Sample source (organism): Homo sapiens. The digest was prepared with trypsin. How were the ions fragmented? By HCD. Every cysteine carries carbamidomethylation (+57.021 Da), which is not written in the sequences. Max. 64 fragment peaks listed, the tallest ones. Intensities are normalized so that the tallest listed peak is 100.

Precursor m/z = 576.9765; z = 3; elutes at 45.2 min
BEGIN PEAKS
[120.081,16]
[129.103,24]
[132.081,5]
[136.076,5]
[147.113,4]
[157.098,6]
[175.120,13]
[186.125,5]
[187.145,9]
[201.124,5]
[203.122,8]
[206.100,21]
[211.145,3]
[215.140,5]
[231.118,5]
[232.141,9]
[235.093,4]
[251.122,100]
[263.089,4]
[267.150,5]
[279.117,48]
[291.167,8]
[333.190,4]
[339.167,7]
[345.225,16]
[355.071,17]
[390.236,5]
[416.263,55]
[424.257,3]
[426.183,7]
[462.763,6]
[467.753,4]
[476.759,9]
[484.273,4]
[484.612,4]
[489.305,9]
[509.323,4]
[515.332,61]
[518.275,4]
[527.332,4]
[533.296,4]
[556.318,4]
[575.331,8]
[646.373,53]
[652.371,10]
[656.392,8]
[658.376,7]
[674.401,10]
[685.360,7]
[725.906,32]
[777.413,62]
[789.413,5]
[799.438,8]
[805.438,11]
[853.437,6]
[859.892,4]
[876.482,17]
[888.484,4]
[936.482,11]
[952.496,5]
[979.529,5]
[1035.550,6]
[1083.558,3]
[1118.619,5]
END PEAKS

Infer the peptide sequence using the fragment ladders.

The neutral mass of the precursor (m/z 576.9765, 3+) is 1727.908 Da.

The y ladder begins at 19.018 (water plus a proton) and is read from the C-terminus:
y1 175.120: +156.102 = R
y2 232.141: +57.021 = G
y3 345.225: +113.084 = L/I
y4 416.263: +71.038 = A
y5 515.332: +99.069 = V
y6 646.373: +131.041 = M
y7 777.413: +131.040 = M
y8 876.482: +99.069 = V
y10 1118.619: +242.137 = a mass that would fit E + L/I, or K + N
From the last y ion up to MH+: 610.30 = an unread stretch

b ions read from the N-terminal end; the starting point is a proton (1.007):
b2 279.117: +278.110 = a mass that would fit D + Y, or F + M
b3 426.183: +147.066 = F
b 853.437: +427.254 = an unread stretch
b 1083.558: +230.121 = a mass that would fit M + V

Between the cleavages of b 426.183 and y 1118.619, by the precursor mass: 185.12 = a mass that would fit G + K

So far the sequence reads <278.110>F<185.12><242.137>VMMVALGR, with masses in place of the unread parts. L is written for L/I.

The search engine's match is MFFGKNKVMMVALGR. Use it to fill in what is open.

278.110: MF, 278.109 by calculation
185.12: GK, 185.116 by calculation
242.137: NK, 242.138 by calculation
The peptide's calculated mass is 1727.904 Da.

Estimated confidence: 99%
Peak assignments: 175.120: y1 | 232.141: y2 | 345.225: y3 | 416.263: y4 | 515.332: y5 | 646.373: y6 | 777.413: y7 | 876.482: y8 | 1118.619: y10 | 652.371: y12^2 | 725.906: y13^2 | 484.273: y13^3 | 799.438: y14^2 | 533.296: y14^3 | 279.117: b2 | 426.183: b3 | 853.437: b7 | 476.759: b8^2 | 1083.558: b9 | 467.753: b8-H2O^2 | 251.122: a2 | 186.125: int(GK) | 203.122: int(VM-CO) | 231.118: int(VM) | 235.093: int(MM-CO) | 263.089: int(MM) | 333.190: int(FGK) | 120.081: F immonium | 484.612: y13^3 M+1